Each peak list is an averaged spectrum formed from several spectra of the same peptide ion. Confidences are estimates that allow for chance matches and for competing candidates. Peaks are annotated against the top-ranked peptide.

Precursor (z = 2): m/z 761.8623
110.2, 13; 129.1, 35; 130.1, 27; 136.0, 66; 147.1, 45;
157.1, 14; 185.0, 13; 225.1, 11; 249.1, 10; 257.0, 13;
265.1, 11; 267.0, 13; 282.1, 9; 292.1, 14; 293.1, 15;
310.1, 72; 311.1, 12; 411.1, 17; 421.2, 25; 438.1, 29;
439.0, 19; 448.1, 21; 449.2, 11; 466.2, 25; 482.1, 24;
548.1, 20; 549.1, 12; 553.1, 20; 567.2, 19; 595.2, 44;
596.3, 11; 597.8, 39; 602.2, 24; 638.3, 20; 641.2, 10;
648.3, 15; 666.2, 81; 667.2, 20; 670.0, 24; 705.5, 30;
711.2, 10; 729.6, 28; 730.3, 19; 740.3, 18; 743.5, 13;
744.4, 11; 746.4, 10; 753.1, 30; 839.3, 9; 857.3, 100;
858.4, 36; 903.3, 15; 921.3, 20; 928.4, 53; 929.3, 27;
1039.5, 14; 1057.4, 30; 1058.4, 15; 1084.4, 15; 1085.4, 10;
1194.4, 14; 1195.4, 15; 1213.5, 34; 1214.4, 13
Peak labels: 136.0 (Imm-Y) | 147.1 (y1) | 157.1 (a2) | 185.0 (b2) | 292.1 (y2-H2O) | 293.1 (y2-NH3) | 310.1 (y2) | 421.2 (y3-H2O) | 438.1 (a5) | 448.1 (b5-H2O) | 466.2 (b5) | 567.2 (a6) | 595.2 (b6) | 596.3 (b6 M+1) | 597.8 (y10²⁺) | 602.2 (y4) | 638.3 (a7) | 641.2 (y11²⁺) | 648.3 (b7-H2O) | 666.2 (b7) | 667.2 (b7 M+1) | 670.0 (y12²⁺) | 705.5 (y13²⁺) | 753.1 (prec-H2O²⁺) | 839.3 (y7-H2O) | 857.3 (y7) | 858.4 (y7 M+1) | 903.3 (b10-H2O) | 921.3 (b10) | 928.4 (y8) | 929.3 (y8 M+1) | 1057.4 (y9) | 1058.4 (y9 M+1) | 1084.4 (b11) | 1085.4 (b11 M+1) | 1194.4 (y10) | 1213.5 (b12) | 1214.4 (b12 M+1)
Proposed peptide: LAGSHEAPGTYEYK - 99%
Formula: C68H99N17O23 | Monoisotopic mass: 1521.7100 Da

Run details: The sample was prepared from Zea mays. MS/MS fragmentation: HCD. MS2 resolution: low (0.5 m/z tolerance).